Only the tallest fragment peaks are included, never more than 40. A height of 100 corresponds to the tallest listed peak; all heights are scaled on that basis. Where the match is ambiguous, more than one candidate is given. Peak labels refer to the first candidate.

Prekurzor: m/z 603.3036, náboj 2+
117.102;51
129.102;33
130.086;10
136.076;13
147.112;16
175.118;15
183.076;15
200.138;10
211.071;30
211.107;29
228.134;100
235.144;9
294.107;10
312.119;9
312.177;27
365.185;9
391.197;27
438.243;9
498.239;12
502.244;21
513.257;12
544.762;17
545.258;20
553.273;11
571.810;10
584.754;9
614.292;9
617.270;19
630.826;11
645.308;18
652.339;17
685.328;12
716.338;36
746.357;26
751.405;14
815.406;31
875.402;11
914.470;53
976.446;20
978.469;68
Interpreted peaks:
| m/z | ion |
|---|---|
| 129.102 | y1-H2O |
| 130.086 | y1-NH3 |
| 136.076 | immonium Y |
| 147.112 | y1 |
| 200.138 | a2 |
| 211.107 | b2-NH3 |
| 228.134 | b2 |
| 365.185 | y3 |
| 391.197 | b3 |
| 438.243 | y4-CH4SO |
| 502.244 | y4 |
| 544.762 | y9-H2O²⁺ |
| 545.258 | y9-NH3²⁺ |
| 553.273 | y5-CH4SO |
| 617.270 | y5 |
| 652.339 | y6-CH4SO |
| 716.338 | y6 |
| 751.405 | y7-CH4SO |
| 815.406 | y7 |
| 914.470 | y8-CH4SO |
| 978.469 | y8 |
Best candidate: VQYVVDHAM[+15.9949]K (99%)
Modified residues: oxidation on M9; Molecular formula: C53H84N14O16S; Matched intensity: 64%; Observed mass: 1204.593 Da; Residues whose order the peaks leave open: V1-Q2, A8-M9

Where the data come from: Taxonomy: Homo sapiens. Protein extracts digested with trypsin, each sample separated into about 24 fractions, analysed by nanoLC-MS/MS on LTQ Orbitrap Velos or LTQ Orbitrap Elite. Digest: trypsin. Fragmentation: HCD.